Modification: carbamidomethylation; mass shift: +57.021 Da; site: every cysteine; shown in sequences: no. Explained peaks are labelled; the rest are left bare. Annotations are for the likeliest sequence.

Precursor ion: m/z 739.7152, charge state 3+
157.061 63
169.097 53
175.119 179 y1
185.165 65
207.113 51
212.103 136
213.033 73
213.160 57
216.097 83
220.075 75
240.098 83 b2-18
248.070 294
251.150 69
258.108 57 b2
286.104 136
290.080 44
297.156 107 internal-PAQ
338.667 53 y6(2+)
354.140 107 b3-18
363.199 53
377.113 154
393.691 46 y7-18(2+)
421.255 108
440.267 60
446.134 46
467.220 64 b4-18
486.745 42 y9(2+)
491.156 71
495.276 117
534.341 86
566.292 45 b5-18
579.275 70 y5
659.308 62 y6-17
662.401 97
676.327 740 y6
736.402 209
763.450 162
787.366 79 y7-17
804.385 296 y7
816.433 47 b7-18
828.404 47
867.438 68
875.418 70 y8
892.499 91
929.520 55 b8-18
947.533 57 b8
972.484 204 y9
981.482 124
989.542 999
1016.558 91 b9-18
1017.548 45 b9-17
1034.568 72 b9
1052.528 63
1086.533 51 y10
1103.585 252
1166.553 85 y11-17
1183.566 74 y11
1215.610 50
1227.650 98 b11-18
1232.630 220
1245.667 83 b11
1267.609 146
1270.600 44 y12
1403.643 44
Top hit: EQNLVLHLSPNPAQPSTSER 99%
Molecular formula: C94H153N29O33
Mass error: +2.3 ppm
Matched intensity: 41%
Bond coverage: 10 of 19
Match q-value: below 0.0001
Order taken from the database: E1-Q2, N3-L8, S16-E19

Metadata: The enzyme used for digestion was trypsin. Dissociation method: HCD.